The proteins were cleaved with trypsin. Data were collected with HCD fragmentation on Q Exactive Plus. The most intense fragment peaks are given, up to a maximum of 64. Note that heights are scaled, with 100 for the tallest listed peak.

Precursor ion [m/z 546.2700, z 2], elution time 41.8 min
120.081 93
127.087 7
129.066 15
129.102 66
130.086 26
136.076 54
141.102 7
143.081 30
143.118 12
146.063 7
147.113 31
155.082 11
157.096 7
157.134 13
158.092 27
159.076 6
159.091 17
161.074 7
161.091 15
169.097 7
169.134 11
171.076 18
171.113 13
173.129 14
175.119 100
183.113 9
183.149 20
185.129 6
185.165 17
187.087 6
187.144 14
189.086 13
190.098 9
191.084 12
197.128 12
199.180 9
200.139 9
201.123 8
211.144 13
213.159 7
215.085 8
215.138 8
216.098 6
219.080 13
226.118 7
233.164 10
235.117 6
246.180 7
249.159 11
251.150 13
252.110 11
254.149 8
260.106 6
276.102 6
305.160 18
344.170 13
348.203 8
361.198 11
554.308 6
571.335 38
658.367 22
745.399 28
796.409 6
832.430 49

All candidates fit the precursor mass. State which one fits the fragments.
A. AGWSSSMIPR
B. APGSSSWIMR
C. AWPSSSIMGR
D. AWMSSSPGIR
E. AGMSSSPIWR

AGMSSSPIWR, labeled E. Matches (b and y ions) = 2 for A, 3 for B, 1 for C, 1 for D and 8 for E.

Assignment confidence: 98%
Peak annotations:
129.066: b2
158.092: y1-NH3
159.091: imm(W)
175.119: y1
260.106: b3
276.102: internal GMS
344.170: y2-NH3
361.198: y2
554.308: y4-NH3
571.335: y4
658.367: y5
745.399: y6
832.430: y7